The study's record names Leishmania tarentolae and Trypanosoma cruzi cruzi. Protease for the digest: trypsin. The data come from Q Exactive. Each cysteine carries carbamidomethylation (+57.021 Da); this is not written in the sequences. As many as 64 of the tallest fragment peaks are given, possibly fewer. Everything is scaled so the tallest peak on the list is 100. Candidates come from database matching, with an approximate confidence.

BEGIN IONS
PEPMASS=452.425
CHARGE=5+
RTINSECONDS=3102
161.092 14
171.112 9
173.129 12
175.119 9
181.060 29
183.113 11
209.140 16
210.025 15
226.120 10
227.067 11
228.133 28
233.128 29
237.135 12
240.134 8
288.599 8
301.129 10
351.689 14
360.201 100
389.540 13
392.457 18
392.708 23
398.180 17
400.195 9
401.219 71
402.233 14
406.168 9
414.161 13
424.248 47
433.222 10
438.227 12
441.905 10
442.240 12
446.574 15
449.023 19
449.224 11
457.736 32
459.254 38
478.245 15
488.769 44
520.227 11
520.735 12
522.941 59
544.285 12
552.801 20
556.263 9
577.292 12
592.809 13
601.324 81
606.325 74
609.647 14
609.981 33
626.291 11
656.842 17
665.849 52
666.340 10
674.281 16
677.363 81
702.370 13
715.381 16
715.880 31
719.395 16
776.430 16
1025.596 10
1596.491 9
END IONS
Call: QDSTPYHVEPQEKPAYRGR (confidence 99%)
Mods: none; Formula: C98H148N30O32; Cleavages seen: 11 of 18
Identified fragments:
175.119,y1+
719.395,y6+
360.201,y6++
424.248,y7++
488.769,y8++
552.801,y9++
601.324,y10++
401.219,y10+++
665.849,y11++
715.381,y12++
522.941,y13+++
577.292,y14+++
609.647,y15+++
702.370,y6-NH3+
351.689,y6-NH3++
544.285,y9-NH3++
592.809,y10-NH3++
656.842,y11-H2O++
227.067,b2-NH3+
414.161,b4-H2O+
674.281,b6-H2O+
406.168,b7-H2O++
520.227,b9-H2O++
449.023,prec-NH3^5
209.140,int(HV-CO)
226.120,int(PQ)
237.135,int(HV)
301.129,int(YH)
398.180,int(PYH)
400.195,int(YHV)
626.291,int(PYHVE)
449.224,prec-NH3^5 M+1